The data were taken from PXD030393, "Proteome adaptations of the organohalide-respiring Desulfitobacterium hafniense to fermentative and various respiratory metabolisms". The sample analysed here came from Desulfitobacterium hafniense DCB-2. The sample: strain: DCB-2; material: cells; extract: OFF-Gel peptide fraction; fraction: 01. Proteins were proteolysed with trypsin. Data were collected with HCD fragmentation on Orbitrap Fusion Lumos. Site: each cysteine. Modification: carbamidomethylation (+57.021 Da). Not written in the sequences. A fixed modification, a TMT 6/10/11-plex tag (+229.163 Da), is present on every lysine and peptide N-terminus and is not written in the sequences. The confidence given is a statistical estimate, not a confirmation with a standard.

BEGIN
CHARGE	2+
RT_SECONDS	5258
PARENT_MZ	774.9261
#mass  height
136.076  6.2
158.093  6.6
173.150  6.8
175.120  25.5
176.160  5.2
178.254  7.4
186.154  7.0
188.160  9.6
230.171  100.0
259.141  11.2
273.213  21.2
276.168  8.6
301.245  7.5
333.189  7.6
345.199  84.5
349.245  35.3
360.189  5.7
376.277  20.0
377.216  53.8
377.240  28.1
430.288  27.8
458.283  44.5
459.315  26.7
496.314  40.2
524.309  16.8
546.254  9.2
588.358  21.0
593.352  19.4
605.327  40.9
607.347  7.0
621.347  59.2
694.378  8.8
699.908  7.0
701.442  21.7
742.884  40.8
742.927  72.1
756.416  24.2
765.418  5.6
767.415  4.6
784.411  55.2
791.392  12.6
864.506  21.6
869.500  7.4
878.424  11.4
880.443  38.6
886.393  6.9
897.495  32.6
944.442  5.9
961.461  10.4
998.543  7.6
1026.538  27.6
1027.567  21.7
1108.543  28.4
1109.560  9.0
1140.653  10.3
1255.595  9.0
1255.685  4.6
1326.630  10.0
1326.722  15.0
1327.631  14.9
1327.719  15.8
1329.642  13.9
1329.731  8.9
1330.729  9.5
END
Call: DIYYLEM(ox)K
Estimated probability: 0.99
Next best: -
Formula: C66[13C]8H115N11[15N]2O20S; Explained intensity: 52%; Cleavages seen: 7 of 7; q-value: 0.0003; Species: Desulfitobacterium hafniense; Measured neutral mass: 1547.838 Da
Peak labels:
230.171,tag ion
345.199,b1
742.927,prec-CH4SO++
621.347,b3
784.411,b4
458.283,b2
897.495,b5
430.288,a2
1026.538,b6
459.315,y2-CH4SO
756.416,a4
701.442,y4-CH4SO
1027.567,y6-CH4SO
864.506,y5-CH4SO
588.358,y3-CH4SO
376.277,y1
593.352,a3
1140.653,y7-CH4SO
998.543,a6
869.500,a5
136.076,imm(Y)
Further peaks fit a co-eluting peptide: FFM(ox)SADLDTTR (2+), giving y1 175.120, y2 276.168, y3 377.216, b2 524.309, y5 605.327, y7 791.392, y8 878.424, b6 944.442